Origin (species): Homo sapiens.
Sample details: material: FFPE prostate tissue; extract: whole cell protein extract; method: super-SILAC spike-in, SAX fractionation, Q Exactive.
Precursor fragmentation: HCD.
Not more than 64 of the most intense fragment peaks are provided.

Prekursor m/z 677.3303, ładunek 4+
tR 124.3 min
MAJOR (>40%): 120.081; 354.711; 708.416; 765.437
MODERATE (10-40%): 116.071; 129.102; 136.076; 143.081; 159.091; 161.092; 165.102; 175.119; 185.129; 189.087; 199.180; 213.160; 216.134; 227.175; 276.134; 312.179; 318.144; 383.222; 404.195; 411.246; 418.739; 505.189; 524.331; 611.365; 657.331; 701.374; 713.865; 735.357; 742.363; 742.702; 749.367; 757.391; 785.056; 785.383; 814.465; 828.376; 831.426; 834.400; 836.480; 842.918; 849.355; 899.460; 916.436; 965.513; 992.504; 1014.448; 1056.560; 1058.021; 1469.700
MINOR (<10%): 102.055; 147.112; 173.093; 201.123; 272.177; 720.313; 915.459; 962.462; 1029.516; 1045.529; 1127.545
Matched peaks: 102.055 (imm E), 120.081 (imm F), 136.076 (imm Y), 159.091 (imm W), 161.092 (a2), 175.119 (y1), 189.087 (b2), 201.123 (IS internal), 213.160 (IV internal), 216.134 (SK internal), 276.134 (FQ internal), 312.179 (y2), 318.144 (b3-H2O), 354.711 (y6 2+), 383.222 (y7 2+), 404.195 (FQQ internal), 411.246 (y3), 418.739 (y8 2+), 524.331 (y4), 611.365 (y5), 708.416 (y6), 735.357 (y13 2+), 765.437 (y7), 834.400 (y15-NH3 2+), 836.480 (y8), 842.918 (y15 2+), 899.460 (y16 2+), 965.513 (y9), 992.504 (y17 2+), 1058.021 (y18 2+), 1469.700 (y13)
Candidates:
- STFQQMWISKPEYDEAGPSIVHR: very high, 99%
Modifications: none | Theoretical neutral mass: 2705.2908 Da | Precursor mass error: +0.5 ppm | Intensity explained: 64% | Backbone bonds with an ion: 15 of 22 | Measured neutral mass: 2705.292 Da